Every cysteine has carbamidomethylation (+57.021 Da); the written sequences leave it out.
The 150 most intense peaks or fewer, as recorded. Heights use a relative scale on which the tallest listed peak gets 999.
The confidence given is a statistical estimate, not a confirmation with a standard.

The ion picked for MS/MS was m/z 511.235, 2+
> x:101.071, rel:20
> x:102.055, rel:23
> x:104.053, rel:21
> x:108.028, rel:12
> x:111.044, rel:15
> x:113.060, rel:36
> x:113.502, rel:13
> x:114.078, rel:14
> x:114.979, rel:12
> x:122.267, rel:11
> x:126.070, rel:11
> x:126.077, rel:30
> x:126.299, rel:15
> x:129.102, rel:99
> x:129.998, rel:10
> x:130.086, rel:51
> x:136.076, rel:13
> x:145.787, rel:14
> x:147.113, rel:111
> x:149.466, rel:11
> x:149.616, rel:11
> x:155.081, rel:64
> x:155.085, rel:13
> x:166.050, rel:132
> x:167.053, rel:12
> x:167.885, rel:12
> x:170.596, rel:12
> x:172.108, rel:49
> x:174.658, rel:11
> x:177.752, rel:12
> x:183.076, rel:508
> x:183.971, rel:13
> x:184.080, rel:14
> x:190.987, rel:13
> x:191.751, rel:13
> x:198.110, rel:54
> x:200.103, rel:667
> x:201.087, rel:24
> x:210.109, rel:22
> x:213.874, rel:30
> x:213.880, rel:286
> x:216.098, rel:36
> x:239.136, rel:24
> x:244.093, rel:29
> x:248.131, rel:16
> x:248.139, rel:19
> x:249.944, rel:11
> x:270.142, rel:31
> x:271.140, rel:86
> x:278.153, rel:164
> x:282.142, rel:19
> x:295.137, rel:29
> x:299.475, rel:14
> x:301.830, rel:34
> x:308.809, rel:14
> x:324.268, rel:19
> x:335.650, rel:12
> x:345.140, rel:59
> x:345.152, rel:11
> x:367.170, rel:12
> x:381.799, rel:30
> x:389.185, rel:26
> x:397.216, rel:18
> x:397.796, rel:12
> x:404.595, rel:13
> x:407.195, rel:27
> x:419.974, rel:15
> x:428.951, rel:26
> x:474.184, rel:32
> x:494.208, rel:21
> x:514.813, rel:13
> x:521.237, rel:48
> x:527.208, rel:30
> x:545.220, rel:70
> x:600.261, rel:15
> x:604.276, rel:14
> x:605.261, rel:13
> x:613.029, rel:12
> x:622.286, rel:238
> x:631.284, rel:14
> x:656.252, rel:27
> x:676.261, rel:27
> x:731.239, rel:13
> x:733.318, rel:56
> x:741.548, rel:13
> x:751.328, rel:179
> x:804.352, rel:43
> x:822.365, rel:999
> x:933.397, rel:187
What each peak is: y1 +K (147.113) | y2 +M (278.153) | y3 +E (407.195) | y4 +N (521.237) | y5 +T (622.286) | y6 +E (751.328) | y7 +A (822.365) | b2 +AQ (200.103) | b3 +A (271.140) | y1-H2O (129.102) | y1-NH3 (130.086) | y3-H2O (389.185) | y5-H2O (604.276) | y5-NH3 (605.261) | y6-H2O (733.318) | y7-H2O (804.352) | y8-NH3 (933.397) | b2-NH3 (183.076) | a2 (172.108) | internal-AE (201.087) | internal-TN (216.098) | internal-NE (244.093) | internal-ETN (345.140) | internal-ETNE (474.184) | immonium Q (101.071) | immonium E (102.055) | immonium M (104.053) | b2-NH3 isotope (184.080)
Ranked matches:
1. AQAETNEMK - confident, 99%
Mods: none | Calculated mass: 1020.4546 Da | Protein's organism: Synechocystis sp. | Neutral mass: 1020.455 Da | Residues whose order the peaks leave open: A1-Q2

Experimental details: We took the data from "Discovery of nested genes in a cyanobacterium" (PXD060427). organism=Synechocystis sp. PCC 6803. Recorded for this sample: strain: PCC 6803; material: cells; genotype: wild type with plasmid pVZ322S expressing Slr1079-3xFLAG; treatment: bait: Slr1079-3xFLAG; time: 24 h after rhamnose induction; medium: CD medium (high-density cultivation); extract: anti-FLAG co-immunoprecipitation eluate. The sample was digested using trypsin. Recorded on Q Exactive HF. Processing: isotope clusters collapsed and converted to charge 1; other peaks left as measured.